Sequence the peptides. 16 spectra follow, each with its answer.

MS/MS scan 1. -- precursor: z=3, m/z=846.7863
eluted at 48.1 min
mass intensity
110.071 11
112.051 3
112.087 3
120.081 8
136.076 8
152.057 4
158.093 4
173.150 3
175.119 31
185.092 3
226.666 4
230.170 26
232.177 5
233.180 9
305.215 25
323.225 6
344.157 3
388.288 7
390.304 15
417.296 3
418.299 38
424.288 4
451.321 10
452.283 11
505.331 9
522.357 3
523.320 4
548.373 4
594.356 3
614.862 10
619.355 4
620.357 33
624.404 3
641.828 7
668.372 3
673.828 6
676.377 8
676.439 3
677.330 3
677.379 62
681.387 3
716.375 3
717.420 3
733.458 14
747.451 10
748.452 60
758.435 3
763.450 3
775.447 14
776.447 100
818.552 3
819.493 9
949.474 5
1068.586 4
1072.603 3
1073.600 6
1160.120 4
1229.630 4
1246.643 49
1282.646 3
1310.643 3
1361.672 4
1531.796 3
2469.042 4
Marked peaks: 175.119 = y(1) +R, 1310.643 = y(11), 452.283 = b(1) +(tmtpro)-F, 523.320 = b(2) +A, 594.356 = b(3) +A, 681.387 = b(4) +S, 614.862 = b(6)^2 +K(tmtpro)D, 763.450 = b(9)^2 +PTV, 158.093 = y(1)-17, 949.474 = y(8)-64, 1246.643 = y(11)-64, 1361.672 = y(12)-64, 424.288 = a(1), 112.087 = immonium R-17, 120.081 = immonium F, 305.215 = cleaved tag
Possible sequences:
* (tmtpro)-FAASK(tmtpro)DPTVSQTFM(ox)LDR (probable, 90%)
Precursor error: -2.9 ppm
Intensity explained: 23%
Source protein: General transcription factor 3C polypeptide 4 (GTF3C4, Q9UKN8)
Location: 133-149

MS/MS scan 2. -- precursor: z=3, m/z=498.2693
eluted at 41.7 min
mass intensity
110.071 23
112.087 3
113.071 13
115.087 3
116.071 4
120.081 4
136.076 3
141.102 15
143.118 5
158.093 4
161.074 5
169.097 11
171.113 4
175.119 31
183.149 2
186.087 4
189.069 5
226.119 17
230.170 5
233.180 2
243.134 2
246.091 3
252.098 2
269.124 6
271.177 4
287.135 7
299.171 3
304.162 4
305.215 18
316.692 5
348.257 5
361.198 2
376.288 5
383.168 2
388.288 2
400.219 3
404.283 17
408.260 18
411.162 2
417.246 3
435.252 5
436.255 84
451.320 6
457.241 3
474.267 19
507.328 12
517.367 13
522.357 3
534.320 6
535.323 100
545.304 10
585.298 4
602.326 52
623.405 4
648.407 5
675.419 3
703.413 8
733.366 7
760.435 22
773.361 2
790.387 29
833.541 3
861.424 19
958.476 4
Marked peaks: 175.119 = y(1) +R, 304.162 = y(2) +E, 417.246 = y(3) +L, 474.267 = y(4) +G, 545.304 = y(5) +A, 602.326 = y(6) +G, 733.366 = y(7) +M, 790.387 = y(8) +G, 861.424 = y(9) +A, 958.476 = y(10) +P, 436.255 = b(1) +(tmtpro)-M, 535.323 = b(2) +V, 703.413 = b(4) +PA, 760.435 = b(5) +G, 158.093 = y(1)-17, 287.135 = y(2)-17, 400.219 = y(3)-17, 457.241 = y(4)-17, 585.298 = y(6)-17, 773.361 = y(8)-17, 408.260 = a(1), 507.328 = a(2), 675.419 = a(4), 141.102 = PA-28 internal, 143.118 = GL-28 internal, 161.074 = GM-28 internal, 169.097 = PA internal, 171.113 = GL internal, 186.087 = GAG internal, 189.069 = GM internal, 226.119 = PAG internal, 243.134 = LE internal, 246.091 = GMG internal, 299.171 = GAGL internal, 112.087 = immonium R-17, 305.215 = cleaved tag
Possible sequences:
* (tmtpro)-MVPAGMGAGLER (confident, 99%)
Precursor error: -0.1 ppm
Intensity explained: 78%
Source protein: Heterogeneous nuclear ribonucleoprotein M (HNRNPM, P52272)
Location: 532-543

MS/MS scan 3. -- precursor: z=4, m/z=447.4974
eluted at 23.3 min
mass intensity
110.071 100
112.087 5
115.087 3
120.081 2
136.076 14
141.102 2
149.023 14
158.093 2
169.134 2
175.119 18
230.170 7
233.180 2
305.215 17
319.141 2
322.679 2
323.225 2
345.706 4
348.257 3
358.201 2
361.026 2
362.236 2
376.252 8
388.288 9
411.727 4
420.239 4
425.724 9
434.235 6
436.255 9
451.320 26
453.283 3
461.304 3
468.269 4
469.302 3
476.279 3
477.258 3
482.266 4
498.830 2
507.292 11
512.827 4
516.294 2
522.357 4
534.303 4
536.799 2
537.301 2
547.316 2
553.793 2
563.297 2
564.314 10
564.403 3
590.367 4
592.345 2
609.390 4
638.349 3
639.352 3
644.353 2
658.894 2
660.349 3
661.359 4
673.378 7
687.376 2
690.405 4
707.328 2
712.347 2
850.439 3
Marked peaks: 175.119 = y(1) +R, 690.405 = y(5), 345.706 = y(5)^2, 553.793 = y(9)^2, 362.236 = b(1) +(tmtpro)-G, 434.235 = b(5)^2, 158.093 = y(1)-17, 477.258 = y(3)-17, 673.378 = y(5)-17, 850.439 = b(5)-17, 425.724 = b(5)-17^2, 638.349 = b(9)-18^2, 112.087 = immonium R-17, 136.076 = immonium Y, 305.215 = cleaved tag
Possible sequences:
* (tmtpro)-GRYGEVMPVYRR (probable, 90%)
Precursor error: -1.6 ppm
Intensity explained: 24%
Source protein: Protein TMED8 (TMED8, Q6PL24)
Location: 271-282

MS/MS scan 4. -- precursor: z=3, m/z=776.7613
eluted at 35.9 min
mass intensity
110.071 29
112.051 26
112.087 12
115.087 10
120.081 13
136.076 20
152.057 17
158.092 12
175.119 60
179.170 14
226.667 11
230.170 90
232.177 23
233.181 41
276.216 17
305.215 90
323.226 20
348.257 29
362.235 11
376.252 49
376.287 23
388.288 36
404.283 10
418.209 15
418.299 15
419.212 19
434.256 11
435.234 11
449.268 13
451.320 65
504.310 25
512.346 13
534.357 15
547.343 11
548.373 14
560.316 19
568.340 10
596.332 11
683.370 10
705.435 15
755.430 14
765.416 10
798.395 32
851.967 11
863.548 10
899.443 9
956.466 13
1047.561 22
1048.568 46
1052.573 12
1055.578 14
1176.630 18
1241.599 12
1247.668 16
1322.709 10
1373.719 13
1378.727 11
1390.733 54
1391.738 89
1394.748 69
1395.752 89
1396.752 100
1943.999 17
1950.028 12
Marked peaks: 451.320 = y(1) +K(tmtpro), 362.235 = b(1) +(tmtpro)-G, 449.268 = b(2) +S, 596.332 = b(3) +F, 683.370 = b(4) +S, 798.395 = b(5) +D, 899.443 = b(6) +T, 956.466 = b(7) +G, 1241.599 = b(10) +LGD, 534.357 = y(2)-64, 1950.028 = y(13)-17, 568.340 = a(3), 755.430 = precursor-64^3, 120.081 = immonium F, 305.215 = cleaved tag
Possible sequences:
* (tmtpro)-GSFSDTGLGDGK(tmtpro)M(ox)K(tmtpro) (probable, 90%)
Precursor error: +0.3 ppm
Intensity explained: 20%
Source protein: Thyroid hormone receptor-associated protein 3 (THRAP3, Q9Y2W1)
Location: 376-389

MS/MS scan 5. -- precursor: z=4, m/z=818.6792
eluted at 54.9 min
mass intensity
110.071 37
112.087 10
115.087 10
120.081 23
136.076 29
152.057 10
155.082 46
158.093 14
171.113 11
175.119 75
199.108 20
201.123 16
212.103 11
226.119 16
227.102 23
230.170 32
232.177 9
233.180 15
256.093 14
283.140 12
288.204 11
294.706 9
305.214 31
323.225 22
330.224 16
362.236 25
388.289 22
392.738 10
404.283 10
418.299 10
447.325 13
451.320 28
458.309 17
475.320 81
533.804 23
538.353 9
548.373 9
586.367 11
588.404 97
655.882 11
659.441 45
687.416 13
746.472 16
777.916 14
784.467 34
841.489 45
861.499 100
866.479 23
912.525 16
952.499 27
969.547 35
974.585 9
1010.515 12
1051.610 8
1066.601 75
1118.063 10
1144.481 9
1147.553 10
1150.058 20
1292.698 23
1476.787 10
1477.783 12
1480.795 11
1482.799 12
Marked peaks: 175.119 = y(1) +R, 288.204 = y(2) +L, 458.309 = y(4) +GL, 586.367 = y(5) +Q, 687.416 = y(6) +T, 784.467 = y(7) +P, 392.738 = y(7)^2, 841.489 = y(8) +G, 912.525 = y(9) +A, 969.547 = y(10) +G, 1066.601 = y(11) +P, 533.804 = y(11)^2, 1292.698 = y(13) +PE, 362.236 = b(1) +(tmtpro)-G, 475.320 = b(2) +L, 588.404 = b(3) +L, 659.441 = b(4) +A, 746.472 = b(5) +S, 861.499 = b(6) +D, 974.585 = b(7) +L, 158.093 = y(1)-17, 447.325 = a(2), 155.082 = PG internal, 171.113 = GL internal, 199.108 = TP internal, 201.123 = VT internal, 226.119 = PGA internal, 227.102 = PE internal, 283.140 = PGAG internal, 112.087 = immonium R-17, 305.214 = cleaved tag
Possible sequences:
* (tmtpro)-GLLASDLNTDGDM(ox)RVTPEPGAGPTQGLLR (confident, 99%)
Precursor error: +1.2 ppm
Intensity explained: 65%
Source protein: Transcriptional repressor p66-alpha (GATAD2A, Q86YP4)
Location: 34-62

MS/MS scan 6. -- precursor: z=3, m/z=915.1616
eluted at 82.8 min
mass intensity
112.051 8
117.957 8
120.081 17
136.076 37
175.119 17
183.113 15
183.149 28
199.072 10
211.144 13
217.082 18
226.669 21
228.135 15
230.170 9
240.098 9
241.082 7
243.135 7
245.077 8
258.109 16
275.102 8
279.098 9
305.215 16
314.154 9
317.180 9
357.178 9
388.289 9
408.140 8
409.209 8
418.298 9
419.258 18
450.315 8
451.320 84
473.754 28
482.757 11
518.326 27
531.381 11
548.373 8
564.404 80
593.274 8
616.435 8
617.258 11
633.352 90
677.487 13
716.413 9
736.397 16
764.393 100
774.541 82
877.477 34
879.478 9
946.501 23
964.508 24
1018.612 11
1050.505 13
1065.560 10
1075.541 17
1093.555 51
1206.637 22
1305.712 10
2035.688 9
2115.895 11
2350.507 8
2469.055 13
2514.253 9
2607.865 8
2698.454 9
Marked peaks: 451.320 = y(1) +K(tmtpro), 564.404 = y(2) +L, 677.487 = y(3) +I, 774.541 = y(4) +P, 1018.612 = y(6) +DE, 419.258 = b(1) +(tmtpro)-N, 518.326 = b(2) +V, 633.352 = b(3) +D, 764.393 = b(4) +M, 877.477 = b(5) +L, 964.508 = b(6) +S, 1093.555 = b(7) +E, 1206.637 = b(8) +L, 1305.712 = b(9) +V, 946.501 = b(6)-18, 1075.541 = b(7)-18, 736.397 = a(4), 1065.560 = a(7), 183.149 = PI-28 internal, 199.072 = SE-18 internal, 211.144 = PI internal, 217.082 = SE internal, 228.135 = VQ internal, 240.098 = QE-18 internal, 243.135 = EL internal, 245.077 = DE internal, 258.109 = QE internal, 279.098 = YD internal, 357.178 = VQE internal, 408.140 = EYD internal, 136.076 = immonium Y, 305.215 = cleaved tag
Possible sequences:
* (tmtpro)-NVDMLSELVQEYDEPILK(tmtpro) (confident, 99%)
Precursor error: -0.6 ppm
Intensity explained: 73%
Source protein: Nucleosome assembly protein 1-like 4 (NAP1L4, Q99733)
Location: 169-186

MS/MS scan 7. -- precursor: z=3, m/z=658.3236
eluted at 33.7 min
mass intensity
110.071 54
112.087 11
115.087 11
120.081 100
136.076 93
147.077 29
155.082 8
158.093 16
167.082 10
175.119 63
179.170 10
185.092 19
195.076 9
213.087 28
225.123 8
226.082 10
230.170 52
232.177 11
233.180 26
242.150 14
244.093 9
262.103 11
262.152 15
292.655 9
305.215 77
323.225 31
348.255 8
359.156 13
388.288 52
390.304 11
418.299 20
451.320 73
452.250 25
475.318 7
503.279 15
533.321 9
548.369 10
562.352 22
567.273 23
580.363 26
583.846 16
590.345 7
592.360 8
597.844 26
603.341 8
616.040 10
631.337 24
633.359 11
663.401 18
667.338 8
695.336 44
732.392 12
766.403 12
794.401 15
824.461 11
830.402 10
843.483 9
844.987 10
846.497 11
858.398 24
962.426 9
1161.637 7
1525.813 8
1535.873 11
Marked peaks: 147.077 = y(1) +Q, 262.103 = y(2) +D, 359.156 = y(3) +P, 533.321 = b(6)^2, 597.844 = b(7)^2 +E, 633.359 = b(8)^2 +A, 244.093 = y(2)-18, 112.087 = immonium R-17, 136.076 = immonium Y, 305.215 = cleaved tag
Possible sequences:
* (tmtpro)-RIITYNEAM(ox)DSPDQ (probable, 90%)
Precursor error: -2.2 ppm
Intensity explained: 21%
Source protein: FMR1-interacting protein NUFIP2 (NUFIP2, Q7Z417)
Location: 682-695

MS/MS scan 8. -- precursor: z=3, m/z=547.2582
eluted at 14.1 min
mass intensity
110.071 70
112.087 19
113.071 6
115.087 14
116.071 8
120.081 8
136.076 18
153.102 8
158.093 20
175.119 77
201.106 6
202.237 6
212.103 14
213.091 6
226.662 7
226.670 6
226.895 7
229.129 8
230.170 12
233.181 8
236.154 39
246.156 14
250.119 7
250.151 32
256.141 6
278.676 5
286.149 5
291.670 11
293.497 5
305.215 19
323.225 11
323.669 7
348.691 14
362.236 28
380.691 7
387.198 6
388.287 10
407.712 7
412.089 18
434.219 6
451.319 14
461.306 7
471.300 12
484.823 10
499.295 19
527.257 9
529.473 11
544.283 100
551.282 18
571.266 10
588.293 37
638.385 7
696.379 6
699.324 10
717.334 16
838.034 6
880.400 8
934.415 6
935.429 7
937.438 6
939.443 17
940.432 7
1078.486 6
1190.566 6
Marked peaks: 175.119 = y(1) +R, 246.156 = y(2) +A, 434.219 = y(4) +GM, 588.293 = y(6) +GP, 717.334 = y(7) +E, 880.400 = y(8) +Y, 362.236 = b(1) +(tmtpro)-G, 499.295 = b(2) +H, 250.151 = b(2)^2, 323.669 = b(3)^2 +M(ox), 380.691 = b(4)^2 +N, 158.093 = y(1)-17, 229.129 = y(2)-17, 571.266 = y(6)-17, 699.324 = y(7)-18, 696.379 = b(4)-64, 471.300 = a(2), 212.103 = GPG internal, 110.071 = immonium H, 112.087 = immonium R-17, 136.076 = immonium Y, 305.215 = cleaved tag
Possible sequences:
* (tmtpro)-GHM(ox)NYEGPGMAR (confident, 99%)
Precursor error: -2.4 ppm
Intensity explained: 49%
Source protein: Serine/threonine-protein kinase WNK1 (WNK1, Q9H4A3)
Location: 2272-2283

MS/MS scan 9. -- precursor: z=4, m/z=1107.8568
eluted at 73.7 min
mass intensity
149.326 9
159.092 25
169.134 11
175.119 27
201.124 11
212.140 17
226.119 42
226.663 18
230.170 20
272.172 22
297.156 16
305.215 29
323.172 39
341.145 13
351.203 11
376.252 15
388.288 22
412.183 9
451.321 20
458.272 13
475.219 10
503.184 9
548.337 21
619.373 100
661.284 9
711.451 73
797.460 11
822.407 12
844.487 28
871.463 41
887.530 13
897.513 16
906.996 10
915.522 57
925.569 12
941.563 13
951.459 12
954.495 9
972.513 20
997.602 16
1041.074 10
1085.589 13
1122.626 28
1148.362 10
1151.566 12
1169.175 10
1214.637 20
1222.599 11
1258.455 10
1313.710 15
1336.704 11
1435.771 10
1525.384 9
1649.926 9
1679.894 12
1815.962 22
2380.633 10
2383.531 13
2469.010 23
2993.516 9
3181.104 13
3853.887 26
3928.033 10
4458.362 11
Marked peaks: 175.119 = y(1) +R, 458.272 = y(4) +PVS, 822.407 = y(7) +NYS, 951.459 = y(8) +E, 1151.566 = y(10) +SL, 1222.599 = y(11) +A, 1815.962 = y(17), 376.252 = b(1) +(tmtpro)-A, 548.337 = b(3) +TA, 619.373 = b(4) +A, 844.487 = b(7) +PAG, 915.522 = b(8) +A, 897.513 = b(8)-18, 887.530 = a(8), 226.119 = PAG internal, 297.156 = APAG internal, 323.172 = PPQ internal, 341.145 = PQD internal, 305.215 = cleaved tag
Possible sequences:
* (tmtpro)-ATAAPAGAPPQPQDLEFTK(tmtpro)LPNGLVIASLENYSPVSR (probable, 90%)
Precursor error: -0.1 ppm
Intensity explained: 41%
Source protein: Cytochrome b-c1 complex subunit 2, mitochondrial (UQCRC2, P22695)
Location: 24-60

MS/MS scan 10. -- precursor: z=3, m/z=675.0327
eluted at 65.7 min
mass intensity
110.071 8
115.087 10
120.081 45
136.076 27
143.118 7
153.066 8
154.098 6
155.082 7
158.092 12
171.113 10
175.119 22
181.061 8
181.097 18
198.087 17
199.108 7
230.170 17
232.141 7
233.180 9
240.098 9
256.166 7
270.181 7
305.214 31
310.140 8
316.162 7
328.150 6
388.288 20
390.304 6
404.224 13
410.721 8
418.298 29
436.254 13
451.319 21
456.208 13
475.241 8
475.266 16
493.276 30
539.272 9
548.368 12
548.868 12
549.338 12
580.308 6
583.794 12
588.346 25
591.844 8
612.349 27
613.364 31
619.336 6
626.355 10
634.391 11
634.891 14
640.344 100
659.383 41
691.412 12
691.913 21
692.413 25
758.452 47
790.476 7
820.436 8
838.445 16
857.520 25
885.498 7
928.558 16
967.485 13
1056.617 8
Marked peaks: 175.119 = y(1) +R, 232.141 = y(2) +G, 404.224 = y(4) +AT, 475.266 = y(5) +A, 588.346 = y(6) +L, 659.383 = y(7) +A, 758.452 = y(8) +V, 857.520 = y(9) +V, 928.558 = y(10) +A, 1056.617 = y(11) +Q, 436.254 = b(1) +(tmtpro)-M, 493.276 = b(2) +G, 640.344 = b(3) +F, 838.445 = b(5) +PT, 967.485 = b(6) +E, 158.092 = y(1)-17, 316.162 = y(3)-17, 820.436 = b(5)-18, 612.349 = a(3), 143.118 = AV-28 internal, 171.113 = AV internal, 181.097 = PT-18 internal, 199.108 = PT internal, 256.166 = ALA internal, 270.181 = AVV internal, 310.140 = PTE-18 internal, 328.150 = PTE internal, 456.208 = PTEQ internal, 120.081 = immonium F, 305.214 = cleaved tag
Possible sequences:
* (tmtpro)-MGFPTEQAVVALAATGR (confident, 99%)
Precursor error: -6.4 ppm
Intensity explained: 58%
Source protein: Rhomboid domain-containing protein 3 (RHBDD3, Q9Y3P4)
Location: 335-351

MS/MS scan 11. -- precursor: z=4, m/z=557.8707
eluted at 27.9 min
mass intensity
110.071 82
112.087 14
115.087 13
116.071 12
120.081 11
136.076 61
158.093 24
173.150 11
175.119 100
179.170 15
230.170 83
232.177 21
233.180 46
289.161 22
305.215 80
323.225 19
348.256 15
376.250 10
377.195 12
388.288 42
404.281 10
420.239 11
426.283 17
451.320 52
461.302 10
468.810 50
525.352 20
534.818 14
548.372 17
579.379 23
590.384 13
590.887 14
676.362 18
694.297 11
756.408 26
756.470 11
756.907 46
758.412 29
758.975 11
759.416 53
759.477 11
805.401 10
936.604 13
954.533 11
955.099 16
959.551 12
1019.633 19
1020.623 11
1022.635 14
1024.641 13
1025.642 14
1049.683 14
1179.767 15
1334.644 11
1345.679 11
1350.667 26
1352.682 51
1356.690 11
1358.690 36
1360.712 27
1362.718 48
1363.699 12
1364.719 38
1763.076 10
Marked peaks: 451.320 = y(1) +K(tmtpro), 579.379 = y(3) +GA, 1179.767 = y(6) +PAK(tmtpro), 590.384 = y(6)^2, 936.604 = b(4), 468.810 = b(4)^2, 1049.683 = b(5) +I, 525.352 = b(5)^2, 305.215 = cleaved tag, 590.887 = y(6)^2 isotope
Possible sequences:
* (tmtpro)-K(tmtpro)GAAIPAK(tmtpro)GAK(tmtpro) (probable, 90%)
Precursor error: +0.6 ppm
Intensity explained: 18%
Source protein: Nucleolin (NCL, P19338)
Location: 125-135

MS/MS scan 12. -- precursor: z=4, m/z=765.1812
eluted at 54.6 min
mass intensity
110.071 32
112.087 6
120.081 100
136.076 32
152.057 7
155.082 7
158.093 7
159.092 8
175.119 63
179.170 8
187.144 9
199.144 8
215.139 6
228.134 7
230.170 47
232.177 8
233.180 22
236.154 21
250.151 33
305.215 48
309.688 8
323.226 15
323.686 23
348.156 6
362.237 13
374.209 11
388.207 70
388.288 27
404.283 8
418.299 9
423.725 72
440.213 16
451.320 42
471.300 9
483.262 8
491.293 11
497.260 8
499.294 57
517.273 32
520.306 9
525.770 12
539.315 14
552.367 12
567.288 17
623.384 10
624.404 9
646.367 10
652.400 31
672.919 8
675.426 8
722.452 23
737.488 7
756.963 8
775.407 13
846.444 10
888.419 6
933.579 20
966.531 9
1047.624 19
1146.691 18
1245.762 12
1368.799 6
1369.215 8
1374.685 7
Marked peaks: 175.119 = y(1) +R, 517.273 = y(4) +QVD, 888.419 = y(7) +QQD, 491.293 = b(1) +(tmtpro)-W, 675.426 = b(6)^2, 158.093 = y(1)-17, 112.087 = immonium R-17, 159.092 = immonium W, 305.215 = cleaved tag
Possible sequences:
* (tmtpro)-WK(tmtpro)ALIEMEK(tmtpro)QQQDQVDR (probable, 90%)
Precursor error: +1.9 ppm
Intensity explained: 15%
Source protein: Non-POU domain-containing octamer-binding protein (NONO, Q15233)
Location: 271-287

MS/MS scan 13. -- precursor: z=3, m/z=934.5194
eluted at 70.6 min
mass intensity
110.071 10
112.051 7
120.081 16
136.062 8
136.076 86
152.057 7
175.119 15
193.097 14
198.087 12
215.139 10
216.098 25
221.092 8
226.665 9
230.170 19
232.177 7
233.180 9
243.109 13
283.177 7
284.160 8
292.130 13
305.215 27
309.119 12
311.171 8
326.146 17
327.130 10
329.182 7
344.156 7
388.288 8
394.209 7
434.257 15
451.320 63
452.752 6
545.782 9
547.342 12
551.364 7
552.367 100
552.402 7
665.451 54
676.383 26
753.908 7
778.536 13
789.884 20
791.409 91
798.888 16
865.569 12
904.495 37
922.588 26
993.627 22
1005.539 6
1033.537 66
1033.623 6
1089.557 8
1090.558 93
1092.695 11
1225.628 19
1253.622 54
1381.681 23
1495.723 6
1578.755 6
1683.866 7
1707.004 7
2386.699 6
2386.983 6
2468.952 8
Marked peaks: 451.320 = y(1) +K(tmtpro), 552.367 = y(2) +T, 665.451 = y(3) +I, 778.536 = y(4) +L, 865.569 = y(5) +S, 922.588 = y(6) +G, 993.627 = y(7) +A, 1092.695 = y(8) +V, 434.257 = b(1) +(tmtpro)-E, 547.342 = b(2) +L, 676.383 = b(3) +E, 791.409 = b(4) +D, 904.495 = b(5) +L, 1033.537 = b(6) +E, 1090.558 = b(7) +G, 1253.622 = b(8) +Y, 1381.681 = b(9) +Q, 1495.723 = b(10) +N, 1578.755 = b(11)-18, 1005.539 = a(6), 1225.628 = a(8), 193.097 = GY-28 internal, 198.087 = NT-18 internal, 215.139 = TI internal, 216.098 = NT internal, 221.092 = GY internal, 243.109 = QN internal, 292.130 = YQ internal, 311.171 = NTI-18 internal, 326.146 = QNT-18 internal, 329.182 = NTI internal, 344.156 = QNT internal, 136.076 = immonium Y, 305.215 = cleaved tag
Possible sequences:
* (tmtpro)-ELEDLEGYQNTIVAGSLITK(tmtpro) (confident, 99%)
Precursor error: +0.3 ppm
Intensity explained: 78%
Source protein: Pre-mRNA-processing factor 40 homolog A (PRPF40A, O75400)
Location: 214-233

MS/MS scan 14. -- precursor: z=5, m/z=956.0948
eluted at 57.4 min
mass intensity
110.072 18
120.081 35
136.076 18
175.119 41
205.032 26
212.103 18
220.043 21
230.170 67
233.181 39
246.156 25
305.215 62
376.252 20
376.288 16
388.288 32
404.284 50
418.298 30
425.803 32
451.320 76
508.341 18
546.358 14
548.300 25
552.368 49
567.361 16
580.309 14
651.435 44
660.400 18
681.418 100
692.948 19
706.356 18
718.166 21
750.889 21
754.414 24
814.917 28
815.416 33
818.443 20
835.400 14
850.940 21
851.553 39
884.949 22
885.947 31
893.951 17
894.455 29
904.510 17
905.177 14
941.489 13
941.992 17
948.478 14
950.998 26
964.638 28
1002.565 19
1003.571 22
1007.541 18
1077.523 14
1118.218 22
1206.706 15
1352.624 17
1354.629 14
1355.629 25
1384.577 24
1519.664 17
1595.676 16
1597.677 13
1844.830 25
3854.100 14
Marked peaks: 175.119 = y(1) +R, 246.156 = y(2) +A, 706.356 = y(6), 835.400 = y(7) +E, 948.478 = y(8) +L, 1077.523 = y(9) +E, 418.298 = b(1) +(tmtpro)-L, 425.803 = b(2)^2 +K(tmtpro), 567.361 = b(5)^2 +PGE, 681.418 = b(7)^2 +ID, 1519.664 = y(13)-64, 1844.830 = y(16)-64, 1206.706 = b(14)-17^2, 305.215 = cleaved tag
Possible sequences:
* (tmtpro)-LK(tmtpro)PGEIDPNPETK(tmtpro)PARPDPIDM(ox)DEDELEMLSEAR (probable, 90%)
Precursor error: -1.7 ppm
Intensity explained: 25%
Source protein: Cell division cycle 5-like protein (CDC5L, Q99459)
Location: 123-156

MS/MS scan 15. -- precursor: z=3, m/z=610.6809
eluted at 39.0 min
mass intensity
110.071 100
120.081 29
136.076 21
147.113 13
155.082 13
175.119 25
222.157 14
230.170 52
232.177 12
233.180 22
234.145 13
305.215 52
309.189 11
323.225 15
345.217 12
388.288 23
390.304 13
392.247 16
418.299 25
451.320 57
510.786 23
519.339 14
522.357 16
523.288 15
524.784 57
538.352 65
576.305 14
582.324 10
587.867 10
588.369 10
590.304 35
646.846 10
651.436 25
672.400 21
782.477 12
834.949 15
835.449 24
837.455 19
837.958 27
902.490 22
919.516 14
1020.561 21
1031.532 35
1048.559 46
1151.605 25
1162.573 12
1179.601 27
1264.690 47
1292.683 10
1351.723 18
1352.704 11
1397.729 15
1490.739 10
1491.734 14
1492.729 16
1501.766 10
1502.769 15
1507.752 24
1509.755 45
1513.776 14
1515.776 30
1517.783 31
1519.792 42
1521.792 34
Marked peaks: 451.320 = y(1) +K(tmtpro), 538.352 = y(2) +S, 651.436 = y(3) +L, 782.477 = y(4) +M, 418.299 = b(1) +(tmtpro)-L, 345.217 = b(3)^2 +RD, 919.516 = b(5) +TE, 1048.559 = b(6) +E, 524.784 = b(6)^2, 1179.601 = b(7) +M, 590.304 = b(7)^2, 1292.683 = b(8) +L, 646.846 = b(8)^2, 672.400 = b(3)-17, 902.490 = b(5)-17, 1031.532 = b(6)-17, 1162.573 = b(7)-17, 390.304 = a(1), 1020.561 = a(6), 1151.605 = a(7), 1264.690 = a(8), 305.215 = cleaved tag
Possible sequences:
* (tmtpro)-LRDTEEMLSK(tmtpro) (confident, 99%)
Precursor error: -0.3 ppm
Intensity explained: 42%
Source protein: Charged multivesicular body protein 4b (CHMP4B, Q9H444)
Location: 29-38

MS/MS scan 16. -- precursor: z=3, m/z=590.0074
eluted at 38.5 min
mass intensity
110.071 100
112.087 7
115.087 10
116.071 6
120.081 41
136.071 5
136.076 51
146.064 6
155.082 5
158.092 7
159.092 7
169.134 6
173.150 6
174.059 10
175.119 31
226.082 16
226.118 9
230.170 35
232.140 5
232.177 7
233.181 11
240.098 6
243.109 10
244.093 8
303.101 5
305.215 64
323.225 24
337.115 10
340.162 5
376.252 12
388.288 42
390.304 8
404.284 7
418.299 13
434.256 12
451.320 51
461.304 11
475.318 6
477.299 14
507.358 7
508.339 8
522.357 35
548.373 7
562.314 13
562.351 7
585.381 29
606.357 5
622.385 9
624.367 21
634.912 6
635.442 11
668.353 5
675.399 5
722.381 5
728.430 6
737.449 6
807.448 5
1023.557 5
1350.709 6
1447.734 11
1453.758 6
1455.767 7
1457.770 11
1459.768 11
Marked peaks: 451.320 = y(1) +K(tmtpro), 1350.709 = y(9), 418.299 = b(1) +(tmtpro)-I, 728.430 = b(3) +YF, 1023.557 = y(7)-17, 390.304 = a(1), 112.087 = immonium R-17, 120.081 = immonium F, 136.076 = immonium Y, 305.215 = cleaved tag
Possible sequences:
* (tmtpro)-IYFMAGSSRK(tmtpro) (probable, 90%)
Precursor error: +0.3 ppm
Intensity explained: 27%
Source protein: Endoplasmin (HSP90B1, P14625)
Location: 538-547

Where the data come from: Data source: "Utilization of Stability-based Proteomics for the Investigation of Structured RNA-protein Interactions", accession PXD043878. Taxonomy: Homo sapiens. Sample conditions: strain: LNCaP; material: nuclear lysate. Cleavage enzyme: trypsin. Recorded with HCD fragmentation (instrument: Orbitrap Exploris 480).